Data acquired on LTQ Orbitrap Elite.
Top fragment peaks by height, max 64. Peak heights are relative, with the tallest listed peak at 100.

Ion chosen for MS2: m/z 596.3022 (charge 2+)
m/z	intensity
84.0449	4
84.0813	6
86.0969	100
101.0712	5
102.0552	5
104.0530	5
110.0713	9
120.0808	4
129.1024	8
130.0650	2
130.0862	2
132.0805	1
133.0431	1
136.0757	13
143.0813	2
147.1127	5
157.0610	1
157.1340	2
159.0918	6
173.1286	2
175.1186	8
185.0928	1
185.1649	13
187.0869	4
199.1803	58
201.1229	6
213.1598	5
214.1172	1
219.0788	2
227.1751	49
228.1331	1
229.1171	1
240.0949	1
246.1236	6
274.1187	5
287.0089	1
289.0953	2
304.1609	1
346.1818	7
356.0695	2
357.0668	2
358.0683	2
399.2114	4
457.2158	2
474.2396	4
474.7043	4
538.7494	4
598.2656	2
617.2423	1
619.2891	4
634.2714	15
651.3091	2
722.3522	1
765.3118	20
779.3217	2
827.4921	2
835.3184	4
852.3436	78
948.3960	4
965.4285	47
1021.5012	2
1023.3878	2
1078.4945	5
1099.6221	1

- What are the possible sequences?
    LLISMC[+57.0215]QGNR, 0.99

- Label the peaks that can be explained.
  immonium Q-NH3: 84.0449
immonium L/I: 86.0969
immonium Q: 101.0712
immonium M: 104.0530
immonium C(cam): 133.0431
internal IS-CO: 173.1286
y1: 175.1186
a2: 199.1803
internal IS: 201.1229
internal SM: 219.0788
b2: 227.1751
internal C[+57.0215]Q: 289.0953
y3: 346.1818
y4-NH3: 457.2158
y4: 474.2396
y8-NH3^2: 474.7043
y5-NH3: 617.2423
y5: 634.2714
y6: 765.3118
y7-NH3: 835.3184
y7: 852.3436
y8-NH3: 948.3960
y8: 965.4285

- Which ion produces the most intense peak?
  m/z 86.0969: immonium L/I, the immonium ion of leucine or isoleucine.

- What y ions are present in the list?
  y1, y3, y4, y5, y6, y7 and y8.

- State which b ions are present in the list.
  b2.

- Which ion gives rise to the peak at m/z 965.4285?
  The peak at m/z 965.4285 is the ion y8, which here means the last 8 residues (ISMCQGNR), charge 1+.